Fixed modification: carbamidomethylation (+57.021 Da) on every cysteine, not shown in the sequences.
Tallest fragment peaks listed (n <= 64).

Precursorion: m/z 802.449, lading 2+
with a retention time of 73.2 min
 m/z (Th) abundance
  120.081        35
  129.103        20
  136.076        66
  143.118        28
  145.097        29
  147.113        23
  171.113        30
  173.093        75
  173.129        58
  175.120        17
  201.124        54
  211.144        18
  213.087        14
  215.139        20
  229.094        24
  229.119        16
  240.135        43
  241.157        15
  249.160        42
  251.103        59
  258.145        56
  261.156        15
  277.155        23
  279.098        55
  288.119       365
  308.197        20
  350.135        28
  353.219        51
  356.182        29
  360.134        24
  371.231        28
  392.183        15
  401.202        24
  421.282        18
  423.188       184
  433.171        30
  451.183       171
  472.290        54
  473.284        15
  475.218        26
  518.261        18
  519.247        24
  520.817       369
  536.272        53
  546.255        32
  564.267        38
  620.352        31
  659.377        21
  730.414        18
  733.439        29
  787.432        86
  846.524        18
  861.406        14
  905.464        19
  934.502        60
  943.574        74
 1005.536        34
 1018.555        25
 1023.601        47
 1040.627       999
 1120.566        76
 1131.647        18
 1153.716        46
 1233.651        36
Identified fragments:
175.120 y1
473.284 y4
620.352 y5
733.439 y6
846.524 y7
943.574 y8
472.290 y8++
1040.627 y9
520.817 y9++
1153.716 y10
173.093 b2
288.119 b3
451.183 b4
564.267 b5
1023.601 y9-NH3
433.171 b4-H2O
546.255 b5-H2O
145.097 a2
423.188 a4
536.272 a5
211.144 internal IP
249.160 internal YI-CO
251.103 internal DY-CO
261.156 internal LF
277.155 internal YI
279.098 internal DY
308.197 internal IPP
350.135 internal ADY
392.183 internal DYI
421.282 internal IPPL
120.081 Imm-F
136.076 Imm-Y
What it could be:
- TADYIPPLLFANLR - 0.99
PTMs: none; Chemical formula: C76H118N18O20; Calculated monoisotopic mass: 1602.8770 Da; Backbone bonds with an ion: 10 of 13; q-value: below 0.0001; From protein: Protein FdhE homolog (fdhE, Q7MY03); Protein positions: 20-33; Taxon: Photorhabdus laumondii; Observed mass: 1602.883 Da

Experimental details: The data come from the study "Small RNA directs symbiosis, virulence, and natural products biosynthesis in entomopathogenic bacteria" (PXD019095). The sample is from Photorhabdus laumondii. The proteins were cleaved with trypsin. Instrument used: Q Exactive.